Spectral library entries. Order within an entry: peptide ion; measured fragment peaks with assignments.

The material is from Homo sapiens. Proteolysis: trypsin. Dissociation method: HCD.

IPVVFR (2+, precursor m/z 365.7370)
120.0818,8 <imm F>
158.0935,4 <y1-NH3+>
169.1346,54 <internal PV-CO>
171.1508,2 <internal VV-CO>
175.1202,20 <y1+>
183.1501,6 <a2+>
190.0987,4
197.1299,24 <internal PV>
199.1457,2 <internal VV>
211.1457,7 <b2+>
219.1513,3 <internal VF-CO>
247.1463,2 <internal VF>
296.1988,7 <internal PVV>
305.1627,13 <y2-NH3+>
309.1941,83 <y5++>
322.1894,13 <y2+>
404.2320,4 <y3-NH3+>
421.2586,100 <y3+>
503.3021,2 <y4-NH3+>
520.3279,96 <y4+>
530.3119,2
600.3550,3 <y5-NH3+>
617.3811,81 <y5+>
Confidence in the match: strong, 90%
Runners-up: LPVVFR - very weak, 10%